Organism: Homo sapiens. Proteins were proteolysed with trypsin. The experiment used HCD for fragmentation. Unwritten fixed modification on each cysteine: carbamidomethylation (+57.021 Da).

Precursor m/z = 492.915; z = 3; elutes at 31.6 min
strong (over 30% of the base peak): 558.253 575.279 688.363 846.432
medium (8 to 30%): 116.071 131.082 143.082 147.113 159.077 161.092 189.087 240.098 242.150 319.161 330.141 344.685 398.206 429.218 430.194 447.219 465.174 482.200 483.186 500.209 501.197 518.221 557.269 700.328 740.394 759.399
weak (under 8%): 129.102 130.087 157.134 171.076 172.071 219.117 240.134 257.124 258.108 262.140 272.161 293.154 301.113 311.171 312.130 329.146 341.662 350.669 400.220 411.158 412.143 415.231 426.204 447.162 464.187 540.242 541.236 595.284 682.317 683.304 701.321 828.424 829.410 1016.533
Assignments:
  129.102 y_1-H2O
  130.087 y_1-NH3
  131.082 internal SA-CO
  147.113 y_1
  159.077 internal SA
  161.092 a_2
  171.076 b_2-H2O
  172.071 internal NG
  189.087 b_2
  242.150 internal IQ
  257.124 internal QQ
  258.108 b_3-H2O
  262.140 y_2
  272.161 internal ISA
  301.113 internal QGD
  319.161 y_3
  329.146 b_4-H2O
  330.141 internal SANG
  344.685 y_6^2+
  400.220 internal SAIQ
  430.194 y_4-NH3
  447.219 y_4
  500.209 b_6-H2O
  501.197 b_6-NH3
  518.221 b_6
  557.269 y_5-H2O
  558.253 y_5-NH3
  575.279 y_5
  688.363 y_6
  700.328 b_8-H2O
  759.399 y_7
  828.424 y_8-H2O
  829.410 y_8-NH3
  846.432 y_8
  1016.533 y_10
Rank 1: STSANGISAIQQGDK
Confidence: 0.99
Modified residues: none
Theoretical neutral mass: 1475.7216 Da
From protein: Fanconi anemia group M protein (FANCM, Q8IYD8)
Location: 425-439
Organism: Homo sapiens
Observed mass: 1475.723 Da
Residues whose order the peaks leave open: S1-T2, S3-N5